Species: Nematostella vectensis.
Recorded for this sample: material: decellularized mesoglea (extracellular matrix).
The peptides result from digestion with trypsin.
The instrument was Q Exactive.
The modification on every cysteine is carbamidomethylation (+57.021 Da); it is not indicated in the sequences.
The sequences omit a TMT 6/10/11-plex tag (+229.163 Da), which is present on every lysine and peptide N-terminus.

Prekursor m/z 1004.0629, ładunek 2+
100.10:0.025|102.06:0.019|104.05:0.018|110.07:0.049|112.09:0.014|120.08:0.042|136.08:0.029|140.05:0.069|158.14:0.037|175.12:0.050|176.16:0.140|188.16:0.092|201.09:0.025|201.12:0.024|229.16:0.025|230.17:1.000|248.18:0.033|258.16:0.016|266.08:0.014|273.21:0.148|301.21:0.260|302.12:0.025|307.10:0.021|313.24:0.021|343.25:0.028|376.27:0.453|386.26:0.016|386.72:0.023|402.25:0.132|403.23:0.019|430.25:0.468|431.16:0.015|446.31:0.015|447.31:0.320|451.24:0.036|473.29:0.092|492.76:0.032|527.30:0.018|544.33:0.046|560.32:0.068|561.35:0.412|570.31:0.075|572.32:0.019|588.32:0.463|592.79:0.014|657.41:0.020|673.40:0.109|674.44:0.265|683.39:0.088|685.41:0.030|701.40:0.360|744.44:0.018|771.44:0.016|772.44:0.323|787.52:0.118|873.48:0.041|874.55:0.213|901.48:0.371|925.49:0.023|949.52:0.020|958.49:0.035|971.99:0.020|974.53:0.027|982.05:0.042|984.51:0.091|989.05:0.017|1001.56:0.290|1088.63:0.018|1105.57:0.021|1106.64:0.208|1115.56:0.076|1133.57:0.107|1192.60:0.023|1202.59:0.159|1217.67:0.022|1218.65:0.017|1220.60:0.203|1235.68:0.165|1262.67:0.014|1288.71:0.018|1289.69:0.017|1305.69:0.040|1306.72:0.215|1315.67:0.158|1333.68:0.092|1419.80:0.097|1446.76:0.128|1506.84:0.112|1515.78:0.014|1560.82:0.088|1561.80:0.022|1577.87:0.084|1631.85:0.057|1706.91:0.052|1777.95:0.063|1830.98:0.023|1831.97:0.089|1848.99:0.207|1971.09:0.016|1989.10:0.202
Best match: AEASLAETMSLLNAK
Est. probability: 0.99
Explained intensity: 80% | Protein match: Dynein heavy chain 7, axonemal (NEMVEDRAFT_v1g235331, A7SE81) | Species: Nematostella vectensis | Observed mass: 2006.111 Da | Order not shown by the fragments: T8-M9
Peak assignments:
102.06 imm(E)
104.05 imm(M)
201.09 int. EA
201.12 int. SL
230.17 cleaved tag
273.21 a1+
301.21 b1+
376.27 y1+
402.25 a2+
430.25 b2+
447.31 y2+
473.29 a3+
544.33 y3-NH3+
560.32 a4+
561.35 y3+
570.31 b4-H2O+
588.32 b4+
657.41 y4-NH3+
673.40 a5+
674.44 y4+
683.39 b5-H2O+
701.40 b5+
744.44 a6+
772.44 b6+
787.52 y5+
873.48 a7+
874.55 y6+
901.48 b7+
984.51 b8-H2O+
1088.63 y8-H2O+
1105.57 a9+
1106.64 y8+
1115.56 b9-H2O+
1133.57 b9+
1192.60 a10+
1202.59 b10-H2O+
1217.67 y9-H2O+
1218.65 y9-NH3+
1220.60 b10+
1235.68 y9+
1288.71 y10-H2O+
1289.69 y10-NH3+
1305.69 a11+
1306.72 y10+
1315.67 b11-H2O+
1333.68 b11+
1419.80 y11+
1446.76 b12+
1506.84 y12+
1560.82 b13+
1577.87 y13+
1631.85 b14+
1706.91 y14+